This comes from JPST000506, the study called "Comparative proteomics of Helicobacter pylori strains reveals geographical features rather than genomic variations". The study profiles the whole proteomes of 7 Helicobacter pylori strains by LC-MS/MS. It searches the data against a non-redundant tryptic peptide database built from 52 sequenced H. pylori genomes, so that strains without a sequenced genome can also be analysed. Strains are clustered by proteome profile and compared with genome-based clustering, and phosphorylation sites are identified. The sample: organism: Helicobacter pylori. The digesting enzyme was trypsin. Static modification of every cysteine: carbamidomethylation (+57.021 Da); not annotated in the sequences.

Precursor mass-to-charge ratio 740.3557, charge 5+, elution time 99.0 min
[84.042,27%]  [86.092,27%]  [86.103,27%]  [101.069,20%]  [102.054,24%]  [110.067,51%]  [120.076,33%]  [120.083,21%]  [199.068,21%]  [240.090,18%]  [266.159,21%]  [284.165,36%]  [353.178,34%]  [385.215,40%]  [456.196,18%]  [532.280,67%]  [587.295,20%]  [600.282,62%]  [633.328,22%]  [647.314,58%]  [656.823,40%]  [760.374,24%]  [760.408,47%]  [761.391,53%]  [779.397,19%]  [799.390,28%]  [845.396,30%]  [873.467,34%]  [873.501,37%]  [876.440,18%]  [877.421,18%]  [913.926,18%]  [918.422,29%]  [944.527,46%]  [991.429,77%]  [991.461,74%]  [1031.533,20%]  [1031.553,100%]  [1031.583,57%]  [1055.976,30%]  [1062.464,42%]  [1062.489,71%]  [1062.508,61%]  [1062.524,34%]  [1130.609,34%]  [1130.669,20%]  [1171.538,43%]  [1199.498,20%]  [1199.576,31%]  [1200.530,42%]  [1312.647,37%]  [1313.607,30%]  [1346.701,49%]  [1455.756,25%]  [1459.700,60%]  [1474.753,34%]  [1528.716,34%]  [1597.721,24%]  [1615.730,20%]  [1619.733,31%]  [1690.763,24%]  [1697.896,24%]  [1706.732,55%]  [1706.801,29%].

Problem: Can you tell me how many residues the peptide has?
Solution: Peptide length = 31 residues.

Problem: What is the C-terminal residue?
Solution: That is lysine (K).

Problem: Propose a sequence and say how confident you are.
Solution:
  VREFTQDDAHIFCSFEQIQSEVSAILDFTHK	very high, 99%

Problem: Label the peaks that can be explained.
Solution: 84.042 Imm-E-H2O; 101.069 Imm-Q; 102.054 Imm-E; 120.076 b2-NH3^2; 120.083 Imm-F; 266.159 y2-H2O; 284.165 y2; 385.215 b3; 532.280 b4; 600.282 b10^2; 633.328 b5; 647.314 y5; 656.823 b11^2; 760.408 y6; 761.391 b6; 845.396 b14-NH3^2; 873.467 y7; 876.440 b7; 918.422 b15-H2O^2; 944.527 y8; 991.461 b8; 1031.533 y18-NH3^2; 1031.553 y9; 1055.976 b17^2; 1062.489 b9; 1130.609 y10; 1171.538 a10; 1199.576 b10; 1312.647 b11; 1346.701 y12; 1459.700 b12; 1474.753 y13; 1619.733 b13; 1697.896 y15-H2O; 1706.732 b14

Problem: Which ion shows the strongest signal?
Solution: m/z 1031.553: y9, the last 9 residues (SAILDFTHK), charge 1+.

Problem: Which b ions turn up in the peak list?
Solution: b3, b4, b5, b6, b7, b8, b9, b10, b11, b12, b13, b14 and b17.